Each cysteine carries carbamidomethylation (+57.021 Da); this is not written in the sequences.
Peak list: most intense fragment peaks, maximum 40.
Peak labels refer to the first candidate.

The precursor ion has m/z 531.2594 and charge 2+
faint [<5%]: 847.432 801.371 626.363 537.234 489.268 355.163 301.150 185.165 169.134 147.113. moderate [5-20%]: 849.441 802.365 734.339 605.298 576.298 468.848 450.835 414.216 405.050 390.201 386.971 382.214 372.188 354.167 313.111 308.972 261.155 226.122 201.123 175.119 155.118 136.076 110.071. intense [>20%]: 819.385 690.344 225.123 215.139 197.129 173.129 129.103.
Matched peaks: 147.113: y(1) +K, 261.155: y(2) +N, 390.201: y(3) +E, 489.268: y(4) +V, 576.298: y(5) +S, 690.344: y(6) +N, 819.385: y(7) +E, 801.371: b(7), 129.103: y(1)-H2O, 372.188: y(3)-H2O, 802.365: y(7)-NH3, 225.123: b(2)-H2O, 354.167: b(3)-H2O, 215.139: a(2), 301.150: internal-NSV
Candidate peptides:
* (+42.01)-SLENSVENK [high, 99%]
Modifications: acetylation on the N-terminus | Formula: C43H72N12O19 | Calculated mass: 1060.5037 Da | Intensity explained: 44% | Cleavages seen: 7 of 8 | Organism: Homo sapiens | Measured neutral mass: 1060.504 Da | Order not fixed by the main ion series: S1-L2

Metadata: Sample from Homo sapiens. Peptides were produced with trypsin as the protease. Fragmented using HCD.